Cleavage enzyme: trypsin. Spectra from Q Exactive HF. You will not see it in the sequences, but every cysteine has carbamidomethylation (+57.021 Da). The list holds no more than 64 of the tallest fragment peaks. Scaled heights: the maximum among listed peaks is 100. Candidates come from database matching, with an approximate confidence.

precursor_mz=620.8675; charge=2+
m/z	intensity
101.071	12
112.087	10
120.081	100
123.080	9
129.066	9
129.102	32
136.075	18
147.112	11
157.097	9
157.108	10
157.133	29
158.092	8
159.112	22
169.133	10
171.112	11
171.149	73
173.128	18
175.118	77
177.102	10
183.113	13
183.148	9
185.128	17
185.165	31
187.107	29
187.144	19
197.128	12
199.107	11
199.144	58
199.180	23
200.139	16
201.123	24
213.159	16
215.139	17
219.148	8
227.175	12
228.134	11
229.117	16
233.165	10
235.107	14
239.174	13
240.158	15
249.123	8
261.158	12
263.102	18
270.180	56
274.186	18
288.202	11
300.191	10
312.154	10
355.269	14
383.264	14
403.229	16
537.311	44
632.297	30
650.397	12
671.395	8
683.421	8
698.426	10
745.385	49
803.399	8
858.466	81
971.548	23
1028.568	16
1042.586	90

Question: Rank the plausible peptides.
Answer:
- VVAILLNDEVR: near certain, 99%

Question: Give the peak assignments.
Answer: 112.087: immonium R-17, 157.108: y1-18, 157.133: int(AI-28), 158.092: y1-17, 171.112: int(VA), 171.149: a2, 175.118: y1, 185.128: int(AI), 199.144: b2, 199.180: int(IL-28), 200.139: int(LN-28), 201.123: int(EV-28), 227.175: int(IL), 228.134: int(LN), 229.117: int(EV), 270.180: b3, 274.186: y2, 355.269: a4, 383.264: b4, 403.229: y3, 632.297: y5, 745.385: y6, 858.466: y7, 971.548: y8, 1042.586: y9

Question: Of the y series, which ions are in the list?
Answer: y1, y2, y3, y5, y6, y7, y8 and y9.

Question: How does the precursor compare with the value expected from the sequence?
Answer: Computed m/z 620.8666, giving +1.4 ppm error.